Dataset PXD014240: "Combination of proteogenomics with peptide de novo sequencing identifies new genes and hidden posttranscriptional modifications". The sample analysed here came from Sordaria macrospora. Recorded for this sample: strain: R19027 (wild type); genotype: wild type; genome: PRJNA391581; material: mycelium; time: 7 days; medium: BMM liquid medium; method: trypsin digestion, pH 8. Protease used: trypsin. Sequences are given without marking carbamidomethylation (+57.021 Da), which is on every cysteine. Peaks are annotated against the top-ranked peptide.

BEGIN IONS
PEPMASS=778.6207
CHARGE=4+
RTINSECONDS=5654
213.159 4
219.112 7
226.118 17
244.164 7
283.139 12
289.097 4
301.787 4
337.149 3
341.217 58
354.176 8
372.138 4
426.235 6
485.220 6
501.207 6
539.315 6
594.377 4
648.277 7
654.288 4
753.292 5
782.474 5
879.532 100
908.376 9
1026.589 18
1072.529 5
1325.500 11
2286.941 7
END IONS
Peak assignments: 244.164 = y2 | 341.217 = y3 | 782.474 = y7 | 879.532 = y8 | 1026.589 = y9 | 219.112 = b2 | 908.376 = b8 | 1325.500 = b12 | 226.118 = internal-PQ | 283.139 = internal-PQG | 289.097 = internal-CGA | 354.176 = internal-GAPQ | 426.235 = internal-PTIN | 539.315 = internal-PTINL | 648.277 = internal-PQGAMY
Candidate: AFEQM(+15.99)EGVECGAPQGAMYLFPTINLPPK, probability 0.90
Mods: oxidation on M5 | Calculated mass: 3110.4552 Da | Error: -0.5 ppm | From protein: Glutamate pyruvate transaminase (SMACR_06144, A0A8S8ZJI5) | Location: 389-416 | Organism: Sordaria macrospora | Measured neutral mass: 3110.454 Da